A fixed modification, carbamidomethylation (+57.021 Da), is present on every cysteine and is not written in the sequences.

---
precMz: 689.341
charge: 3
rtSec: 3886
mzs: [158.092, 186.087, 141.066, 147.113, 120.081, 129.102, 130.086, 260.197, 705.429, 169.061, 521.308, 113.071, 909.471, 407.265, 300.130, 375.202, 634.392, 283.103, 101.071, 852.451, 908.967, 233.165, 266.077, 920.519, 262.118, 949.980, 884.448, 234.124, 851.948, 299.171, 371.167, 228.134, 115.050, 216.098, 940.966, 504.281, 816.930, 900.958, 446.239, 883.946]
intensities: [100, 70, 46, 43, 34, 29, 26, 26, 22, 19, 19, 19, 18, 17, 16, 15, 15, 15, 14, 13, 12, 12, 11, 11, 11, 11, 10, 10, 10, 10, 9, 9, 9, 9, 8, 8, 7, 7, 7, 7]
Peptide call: NANAQERSGAM[Oxidation]SQALNFIK
Conf.: 0.99
Calculated mass: 2065.0011 Da
Bond coverage: 10 of 18
From protein: Villin-1 (Vil1, Q62468)
Protein positions: 302-320
Organism: Mus musculus
Fragment ions: 147.113 -> y(1) +K, 260.197 -> y(2) +I, 407.265 -> y(3) +F, 521.308 -> y(4) +N, 634.392 -> y(5) +L, 705.429 -> y(6) +A, 920.519 -> y(8) +SQ, 883.946 -> y(16)++, 940.966 -> y(17)++ +N, 186.087 -> b(2) +NA, 300.130 -> b(3) +N, 371.167 -> b(4) +A, 129.102 -> y(1)-H2O, 130.086 -> y(1)-NH3, 504.281 -> y(4)-NH3, 851.948 -> y(16)-CH4SO++, 908.967 -> y(17)-CH4SO++, 169.061 -> b(2)-NH3, 283.103 -> b(3)-NH3, 158.092 -> a(2), 216.098 -> int(SQ), 228.134 -> int(LN), 234.124 -> int(NF-CO), 262.118 -> int(NF), 299.171 -> int(ALN), 375.202 -> int(LNF), 446.239 -> int(ALNF), 101.071 -> imm Q, 120.081 -> imm F, 852.451 -> y(16)-CH4SO++ M+1, 884.448 -> y(16)++ M+1, 909.471 -> y(17)-CH4SO++ M+1

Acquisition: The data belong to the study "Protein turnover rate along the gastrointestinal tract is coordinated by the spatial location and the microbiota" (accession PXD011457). The origin of the sample is Mus musculus. The sample: fraction: SAX fraction pH 11. Proteins were digested with trypsin. The method of fragmentation was HCD.